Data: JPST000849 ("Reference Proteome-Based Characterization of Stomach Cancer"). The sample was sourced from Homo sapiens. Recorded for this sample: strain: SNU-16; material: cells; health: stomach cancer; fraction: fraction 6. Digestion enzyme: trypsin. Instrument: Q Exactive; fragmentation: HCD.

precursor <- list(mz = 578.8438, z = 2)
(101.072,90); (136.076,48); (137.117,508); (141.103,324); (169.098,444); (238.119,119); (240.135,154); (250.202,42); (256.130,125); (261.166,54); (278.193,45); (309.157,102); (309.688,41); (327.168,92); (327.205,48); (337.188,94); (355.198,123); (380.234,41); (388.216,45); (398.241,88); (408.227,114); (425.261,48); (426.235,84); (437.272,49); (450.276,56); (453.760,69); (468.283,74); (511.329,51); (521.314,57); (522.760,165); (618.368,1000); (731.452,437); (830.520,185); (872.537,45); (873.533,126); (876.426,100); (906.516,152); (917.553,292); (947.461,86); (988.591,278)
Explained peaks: 278.193: y2, 450.276: y4, 521.314: y5, 618.368: y6, 309.688: y6^2+, 731.452: y7, 830.520: y8, 917.553: y9, 988.591: y10, 169.098: b2, 240.135: b3, 327.168: b4, 426.235: b5, 261.166: y2-17, 309.157: b4-18, 408.227: b5-18, 141.103: a2, 398.241: a5, 238.119: internal-PAS-18, 256.130: internal-PAS, 355.198: internal-PASV, 468.283: internal-PASVL
Candidate peptides:
* APASVLPAATPR(+6.02) (confident, 99%)
Molecular formula: C45[13C]6H87N15O15
Theoretical neutral mass: 1155.6707 Da
Precursor mass error: +2.0 ppm
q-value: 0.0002
Taxon: Homo sapiens